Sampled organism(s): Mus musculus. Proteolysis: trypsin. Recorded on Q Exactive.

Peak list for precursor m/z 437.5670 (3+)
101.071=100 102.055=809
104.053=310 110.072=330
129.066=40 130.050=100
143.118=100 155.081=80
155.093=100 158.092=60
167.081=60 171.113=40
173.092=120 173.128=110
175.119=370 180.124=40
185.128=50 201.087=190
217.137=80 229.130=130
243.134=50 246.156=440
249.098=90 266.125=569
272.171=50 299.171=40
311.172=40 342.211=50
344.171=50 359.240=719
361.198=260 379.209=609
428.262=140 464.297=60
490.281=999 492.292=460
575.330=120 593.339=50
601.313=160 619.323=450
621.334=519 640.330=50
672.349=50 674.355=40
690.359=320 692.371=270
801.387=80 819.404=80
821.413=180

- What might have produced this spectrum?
  * HQLLEAEMLAR (near certain)

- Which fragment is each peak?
  175.119 y1; 246.156 y2; 359.240 y3; 180.124 y3^2; 490.281 y4; 619.323 y5; 690.359 y6; 819.404 y7; 266.125 b2; 379.209 b3; 492.292 b4; 621.334 b5; 311.172 b5^2; 692.371 b6; 821.413 b7; 158.092 y1-NH3; 229.130 y2-NH3; 342.211 y3-NH3; 601.313 y5-H2O; 672.349 y6-H2O; 801.387 y7-H2O; 249.098 b2-NH3; 361.198 b3-H2O; 674.355 b6-H2O; 464.297 a4; 593.339 a5; 173.092 internal EA-CO; 185.128 internal LA; 201.087 internal EA; 243.134 internal LE; 101.071 imm(Q); 102.055 imm(E); 104.053 imm(M); 110.072 imm(H)

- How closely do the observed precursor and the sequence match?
  The calculated m/z comes out at 437.5677, for an error of -1.6 ppm.

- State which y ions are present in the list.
  y1, y2, y3, y4, y5, y6 and y7.

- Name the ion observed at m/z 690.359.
  The m/z 690.359 peak is y6, meaning the last 6 residues (AEMLAR), charge 1+.